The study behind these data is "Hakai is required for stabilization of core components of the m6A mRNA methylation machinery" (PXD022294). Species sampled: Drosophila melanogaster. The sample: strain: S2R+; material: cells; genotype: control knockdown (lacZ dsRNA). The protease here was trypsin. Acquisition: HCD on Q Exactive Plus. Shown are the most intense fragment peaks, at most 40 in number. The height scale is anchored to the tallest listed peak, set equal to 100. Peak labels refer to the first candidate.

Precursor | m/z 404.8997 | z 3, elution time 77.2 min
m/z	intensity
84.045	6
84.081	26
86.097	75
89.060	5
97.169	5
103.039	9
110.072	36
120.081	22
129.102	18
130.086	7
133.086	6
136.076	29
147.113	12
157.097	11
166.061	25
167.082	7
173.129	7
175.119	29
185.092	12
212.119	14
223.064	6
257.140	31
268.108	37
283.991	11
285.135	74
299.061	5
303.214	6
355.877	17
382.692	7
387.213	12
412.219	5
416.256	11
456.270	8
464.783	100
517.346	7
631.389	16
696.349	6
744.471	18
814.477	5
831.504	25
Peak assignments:
- 175.119: y1 +R
- 303.214: y2 +K
- 517.346: y4 +LT
- 631.389: y5 +N
- 744.471: y6 +L
- 831.504: y7 +S
- 416.256: y7^2+
- 464.783: y8^2+ +P
- 355.877: y9^3+ +H
- 285.135: b2 +FH
- 696.349: b6
- 814.477: y7-NH3
- 456.270: y8-NH3^2+
- 257.140: a2
- 157.097: internal-PS-CO
- 167.082: internal-PS-H2O
- 185.092: internal-PS
- 412.219: internal-PSLN
- 84.081: imm K-NH3
- 86.097: imm L/I
- 110.072: imm H
- 120.081: imm F
Peptide call: FHPSLNLTKR (99%)
Elemental formula: C55H89N17O14 | Calculated mass: 1211.6775 Da | Cleavages seen: 8 of 9 | Protein: LD11307p (Dmel\CG8545, A1Z909) | Residues: 610-619 | Observed mass: 1211.677 Da | Stretches of unproven order: L7-T8